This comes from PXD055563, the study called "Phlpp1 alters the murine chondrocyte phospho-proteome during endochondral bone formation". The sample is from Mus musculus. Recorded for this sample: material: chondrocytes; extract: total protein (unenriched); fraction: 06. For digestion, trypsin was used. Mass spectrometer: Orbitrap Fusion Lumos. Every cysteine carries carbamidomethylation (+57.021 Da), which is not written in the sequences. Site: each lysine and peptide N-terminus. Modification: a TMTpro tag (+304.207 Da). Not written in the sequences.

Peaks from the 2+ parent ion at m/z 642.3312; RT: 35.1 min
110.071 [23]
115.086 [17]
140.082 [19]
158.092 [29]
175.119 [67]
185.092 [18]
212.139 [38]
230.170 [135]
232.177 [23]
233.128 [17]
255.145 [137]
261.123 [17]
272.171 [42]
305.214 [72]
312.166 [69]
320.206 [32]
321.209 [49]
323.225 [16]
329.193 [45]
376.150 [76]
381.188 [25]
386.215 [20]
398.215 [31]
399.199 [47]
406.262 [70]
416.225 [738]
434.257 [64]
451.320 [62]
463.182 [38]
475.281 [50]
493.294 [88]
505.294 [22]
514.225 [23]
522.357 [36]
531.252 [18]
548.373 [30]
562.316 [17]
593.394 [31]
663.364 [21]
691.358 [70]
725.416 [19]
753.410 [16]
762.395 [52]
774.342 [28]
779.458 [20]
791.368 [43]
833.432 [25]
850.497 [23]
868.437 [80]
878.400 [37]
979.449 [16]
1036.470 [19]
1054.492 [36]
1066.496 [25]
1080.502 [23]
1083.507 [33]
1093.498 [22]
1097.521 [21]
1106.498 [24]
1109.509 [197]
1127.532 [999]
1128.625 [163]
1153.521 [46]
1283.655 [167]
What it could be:
- TSPYDSGPR 99%
Elemental formula: C49[13C]7H87N13[15N]2O19 | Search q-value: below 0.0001 | Source protein: Glycosaminoglycan xylosylkinase (Fam20b, Q8VCS3) | Precursor neutral mass: 1282.648 Da | Stretches of unproven order: P3-Y4
Peak assignments: 158.09 y1-NH3, 175.12 y1, 255.15 y2-NH3, 272.17 y2, 305.21 intact tag, 312.17 y3-NH3, 329.19 y3, 376.15 int PYD, 398.22 y4-H2O, 399.20 y4-NH3, 406.26 b1, 416.23 y4, 463.18 int SPYD, 475.28 b2-H2O, 493.29 b2, 514.23 y5-NH3, 531.25 y5, 725.42 a4, 753.41 b4, 774.34 y7-NH3, 791.37 y7, 868.44 b5, 878.40 y8, 1283.66 precursor